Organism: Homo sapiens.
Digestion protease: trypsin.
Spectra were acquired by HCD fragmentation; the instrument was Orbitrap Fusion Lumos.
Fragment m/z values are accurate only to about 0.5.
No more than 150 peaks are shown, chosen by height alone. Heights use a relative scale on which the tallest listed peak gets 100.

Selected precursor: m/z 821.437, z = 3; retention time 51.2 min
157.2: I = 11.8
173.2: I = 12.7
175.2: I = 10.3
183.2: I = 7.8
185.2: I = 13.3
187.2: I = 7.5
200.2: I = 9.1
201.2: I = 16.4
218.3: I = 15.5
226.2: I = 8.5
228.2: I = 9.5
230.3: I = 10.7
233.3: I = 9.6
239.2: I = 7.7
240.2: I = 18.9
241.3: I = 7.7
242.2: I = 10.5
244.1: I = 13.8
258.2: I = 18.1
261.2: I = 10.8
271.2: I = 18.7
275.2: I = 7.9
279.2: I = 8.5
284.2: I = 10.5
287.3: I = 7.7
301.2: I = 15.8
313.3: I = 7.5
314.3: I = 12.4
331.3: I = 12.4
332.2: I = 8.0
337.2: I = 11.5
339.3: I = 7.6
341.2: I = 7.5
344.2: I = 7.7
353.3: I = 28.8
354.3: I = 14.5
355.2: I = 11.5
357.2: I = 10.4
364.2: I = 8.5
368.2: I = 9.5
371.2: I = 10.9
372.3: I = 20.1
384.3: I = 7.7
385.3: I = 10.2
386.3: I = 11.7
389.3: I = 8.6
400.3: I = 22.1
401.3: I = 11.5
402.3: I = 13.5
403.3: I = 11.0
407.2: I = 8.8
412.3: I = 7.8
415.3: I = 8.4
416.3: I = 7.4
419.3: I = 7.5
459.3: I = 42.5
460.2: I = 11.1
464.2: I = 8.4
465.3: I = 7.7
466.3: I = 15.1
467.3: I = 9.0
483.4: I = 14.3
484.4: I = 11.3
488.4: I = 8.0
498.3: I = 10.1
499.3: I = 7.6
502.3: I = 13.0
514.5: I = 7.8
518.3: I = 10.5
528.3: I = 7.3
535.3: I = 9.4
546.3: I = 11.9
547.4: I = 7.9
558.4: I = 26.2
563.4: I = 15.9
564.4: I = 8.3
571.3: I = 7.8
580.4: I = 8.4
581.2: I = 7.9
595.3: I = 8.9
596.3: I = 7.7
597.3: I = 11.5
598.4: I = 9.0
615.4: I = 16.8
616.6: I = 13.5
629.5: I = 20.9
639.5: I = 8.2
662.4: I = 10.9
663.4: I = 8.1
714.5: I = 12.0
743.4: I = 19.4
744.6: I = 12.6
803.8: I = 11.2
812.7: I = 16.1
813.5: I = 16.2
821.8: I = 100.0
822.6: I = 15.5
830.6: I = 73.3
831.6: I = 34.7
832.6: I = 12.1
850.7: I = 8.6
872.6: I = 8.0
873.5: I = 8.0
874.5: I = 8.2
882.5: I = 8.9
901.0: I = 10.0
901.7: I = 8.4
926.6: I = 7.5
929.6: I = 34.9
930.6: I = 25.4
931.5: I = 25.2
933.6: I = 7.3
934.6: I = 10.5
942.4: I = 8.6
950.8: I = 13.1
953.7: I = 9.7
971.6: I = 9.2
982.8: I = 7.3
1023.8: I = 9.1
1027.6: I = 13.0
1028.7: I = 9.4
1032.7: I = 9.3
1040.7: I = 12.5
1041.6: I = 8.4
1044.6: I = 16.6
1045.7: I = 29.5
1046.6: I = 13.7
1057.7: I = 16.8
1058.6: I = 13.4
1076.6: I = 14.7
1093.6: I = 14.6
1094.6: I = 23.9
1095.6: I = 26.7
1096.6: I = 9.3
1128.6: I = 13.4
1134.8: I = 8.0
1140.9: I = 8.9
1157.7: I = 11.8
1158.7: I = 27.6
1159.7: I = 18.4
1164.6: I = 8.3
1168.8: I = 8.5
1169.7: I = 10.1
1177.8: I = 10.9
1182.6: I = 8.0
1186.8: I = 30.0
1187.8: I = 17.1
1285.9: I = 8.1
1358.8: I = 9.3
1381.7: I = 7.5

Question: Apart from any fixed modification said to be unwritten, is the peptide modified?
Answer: No.

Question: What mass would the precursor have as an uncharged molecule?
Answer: From (m/z − 1.00728) × 3 we get 2461.289 Da.

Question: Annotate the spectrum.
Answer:
218.3 y2
331.3 y3
402.3 y4
459.3 y5
558.4 y6
629.5 y7
743.4 y8
830.6 y9
929.6 y10
1057.7 y11
1186.8 y12
850.7 y17^2+
950.8 y19^2+
157.2 b2
271.2 b3
400.3 b4
563.4 b5
662.4 b6
1076.6 b10
1158.7 b23^2+
200.2 y2-H2O
313.3 y3-H2O
314.3 y3-NH3
384.3 y4-H2O
385.3 y4-NH3
813.5 y9-NH3
1040.7 y11-NH3
546.3 b5-NH3
874.5 b8-NH3
372.3 a4 or y8^2+
460.2 y5 isotope
831.6 y9 isotope
930.6 y10 isotope
1041.6 y11-NH3 isotope
1187.8 y12 isotope

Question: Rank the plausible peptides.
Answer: VGNEYVTKGQTVEQVSNAVGALAK
Est. probability: 99%
Other possibilities: none in contention

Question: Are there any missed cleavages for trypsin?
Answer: missed=1; after K8.

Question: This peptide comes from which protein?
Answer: Myosin-2 (MYH2, Q9UKX2), residues 409 to 432.

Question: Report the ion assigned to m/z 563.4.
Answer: For m/z 563.4, the assignment is b5: the first 5 residues (VGNEY), charge 1+.